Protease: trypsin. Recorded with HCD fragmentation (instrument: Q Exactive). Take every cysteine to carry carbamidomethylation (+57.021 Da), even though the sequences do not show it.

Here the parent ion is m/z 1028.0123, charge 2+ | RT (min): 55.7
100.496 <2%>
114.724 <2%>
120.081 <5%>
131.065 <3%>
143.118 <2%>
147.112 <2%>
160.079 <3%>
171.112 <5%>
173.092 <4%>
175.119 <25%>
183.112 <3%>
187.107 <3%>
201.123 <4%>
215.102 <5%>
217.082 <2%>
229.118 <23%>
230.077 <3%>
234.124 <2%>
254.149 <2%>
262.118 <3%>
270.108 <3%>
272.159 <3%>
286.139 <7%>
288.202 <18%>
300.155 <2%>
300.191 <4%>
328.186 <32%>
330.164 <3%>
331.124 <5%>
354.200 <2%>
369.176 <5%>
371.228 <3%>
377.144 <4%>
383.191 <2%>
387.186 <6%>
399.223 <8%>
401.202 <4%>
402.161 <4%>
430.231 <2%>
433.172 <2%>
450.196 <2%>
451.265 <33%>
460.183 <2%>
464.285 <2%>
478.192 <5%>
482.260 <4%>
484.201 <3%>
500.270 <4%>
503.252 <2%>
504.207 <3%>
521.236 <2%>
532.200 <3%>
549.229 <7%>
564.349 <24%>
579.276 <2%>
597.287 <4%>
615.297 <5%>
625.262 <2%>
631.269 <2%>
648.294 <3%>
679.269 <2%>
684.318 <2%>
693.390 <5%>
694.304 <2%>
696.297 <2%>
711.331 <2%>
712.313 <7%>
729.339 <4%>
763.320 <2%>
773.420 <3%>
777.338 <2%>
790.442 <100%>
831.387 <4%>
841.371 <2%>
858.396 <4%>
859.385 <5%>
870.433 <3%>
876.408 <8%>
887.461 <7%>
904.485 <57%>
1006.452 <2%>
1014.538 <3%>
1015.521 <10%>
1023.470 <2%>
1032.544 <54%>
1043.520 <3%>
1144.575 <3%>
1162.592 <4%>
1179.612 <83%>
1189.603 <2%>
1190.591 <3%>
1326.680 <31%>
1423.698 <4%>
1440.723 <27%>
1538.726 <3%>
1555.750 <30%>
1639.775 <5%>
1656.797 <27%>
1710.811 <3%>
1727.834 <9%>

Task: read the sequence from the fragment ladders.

The precursor at m/z 1028.0123, charge 2+, has a neutral mass of 2054.010 Da.

y ions in order from the C-terminus, measured from water plus a proton (19.018):
y1 175.119: +156.101 = R
y2 288.202: +113.083 = L/I
y3 451.265: +163.063 = Y
y4 564.349: +113.084 = L/I
y5 693.390: +129.041 = E
y6 790.442: +97.052 = P
y7 904.485: +114.043 = N
y8 1032.544: +128.059 = Q
y9 1179.612: +147.068 = F
y10 1326.680: +147.068 = F
y11 1440.723: +114.043 = N
y12 1555.750: +115.027 = D
y13 1656.797: +101.047 = T
y14 1727.834: +71.037 = A
Going from the last y ion to the whole peptide (MH+): 327.18 = a gap that this step does not resolve

b ions, from the N-terminus, starting at a proton (1.007):
b2 229.118: +228.111 = a gap consistent with D + L/I, or E + V, or M + P
b3 328.186: +99.068 = V
b4 399.223: +71.037 = A
b5 500.270: +101.047 = T
b6 615.297: +115.027 = D
b7 729.339: +114.042 = N
b8 876.408: +147.069 = F
b9 1023.470: +147.062 = F

So far the sequence reads (228.111 Da)VATDNFFQNPELYLR, with masses in place of the unread parts. Leu and Ile weigh the same, so both are written L.

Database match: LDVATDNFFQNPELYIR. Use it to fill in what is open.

LD accounts for the 228.111 gap (calc. 228.111).
Whole peptide: calculated 2054.011 Da, measured 2054.010.

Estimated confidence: 0.99
Peak identities: 120.081 -> immonium F, 143.118 -> internal-VA-CO, 171.112 -> internal-VA, 173.092 -> internal-AT, 175.119 -> y1, 187.107 -> internal-DV-CO, 201.123 -> a2, 215.102 -> internal-DV, 217.082 -> internal-TD, 229.118 -> b2, 230.077 -> internal-DN, 234.124 -> internal-NF-CO, 254.149 -> internal-VAT-H2O, 262.118 -> internal-NF, 272.159 -> internal-VAT, 286.139 -> internal-DVA, 288.202 -> y2, 300.191 -> a3, 328.186 -> b3, 331.124 -> internal-TDN, 371.228 -> a4, 377.144 -> internal-DNF, 387.186 -> internal-DVAT, 399.223 -> b4, 402.161 -> internal-ATDN, 451.265 -> y3, 478.192 -> internal-TDNF, 482.260 -> b5-H2O, 500.270 -> b5, 503.252 -> internal-PELY, 564.349 -> y4, 597.287 -> b6-H2O, 615.297 -> b6, 693.390 -> y5, 711.331 -> b7-H2O, 712.313 -> b7-NH3, 729.339 -> b7, 773.420 -> y6-NH3, 790.442 -> y6, 858.396 -> b8-H2O, 859.385 -> b8-NH3, 876.408 -> b8, 887.461 -> y7-NH3, 904.485 -> y7, 1006.452 -> b9-NH3, 1014.538 -> y8-H2O, 1015.521 -> y8-NH3, 1023.470 -> b9, 1032.544 -> y8, 1162.592 -> y9-NH3, 1179.612 -> y9, 1326.680 -> y10, 1423.698 -> y11-NH3, 1440.723 -> y11, 1538.726 -> y12-NH3, 1555.750 -> y12, 1639.775 -> y13-NH3, 1656.797 -> y13, 1710.811 -> y14-NH3, 1727.834 -> y14